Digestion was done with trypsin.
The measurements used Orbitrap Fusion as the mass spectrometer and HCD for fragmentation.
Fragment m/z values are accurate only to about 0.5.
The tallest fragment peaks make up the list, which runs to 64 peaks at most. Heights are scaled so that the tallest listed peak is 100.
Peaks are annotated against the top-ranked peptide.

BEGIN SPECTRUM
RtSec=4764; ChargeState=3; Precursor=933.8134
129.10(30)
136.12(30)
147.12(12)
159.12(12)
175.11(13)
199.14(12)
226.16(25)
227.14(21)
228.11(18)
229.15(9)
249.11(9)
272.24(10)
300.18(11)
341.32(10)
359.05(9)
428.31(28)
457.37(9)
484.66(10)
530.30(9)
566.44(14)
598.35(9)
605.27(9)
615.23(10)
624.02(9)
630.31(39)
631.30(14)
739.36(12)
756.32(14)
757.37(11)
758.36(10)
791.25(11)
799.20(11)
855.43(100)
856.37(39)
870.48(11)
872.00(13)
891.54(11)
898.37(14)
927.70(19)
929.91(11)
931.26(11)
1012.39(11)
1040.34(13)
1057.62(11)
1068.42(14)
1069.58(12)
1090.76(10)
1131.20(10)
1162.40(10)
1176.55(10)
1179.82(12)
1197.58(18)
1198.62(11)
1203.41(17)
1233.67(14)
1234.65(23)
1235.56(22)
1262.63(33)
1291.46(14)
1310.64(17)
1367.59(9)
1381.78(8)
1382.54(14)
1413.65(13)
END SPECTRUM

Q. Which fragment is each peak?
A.
mz,ion
136.12,Imm-Y
175.11,y1
272.24,y2
428.31,y7^2
530.30,b5
566.44,y9^2
624.02,y10^2
630.31,y5
631.30,y5 13C
758.36,y6
799.20,b7
855.43,y7
856.37,y7 13C
872.00,y23^3
898.37,b8
1057.62,y19^2
1068.42,b10
1197.58,b11
1198.62,b11 13C
1310.64,b12
1367.59,b13

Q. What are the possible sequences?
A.
#1 GEEVDRIVGLEIGADDYIPKPFNPR (0.99)

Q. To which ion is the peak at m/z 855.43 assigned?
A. The peak at m/z 855.43 comes from y7, that is, the last 7 residues (PKPFNPR), charge 1+.

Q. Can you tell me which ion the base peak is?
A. At m/z 855.43 the ion is y7, which denotes the last 7 residues (PKPFNPR), charge 1+.

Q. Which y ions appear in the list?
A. y1, y2, y5, y6, y7, y9, y10, y19 and y23.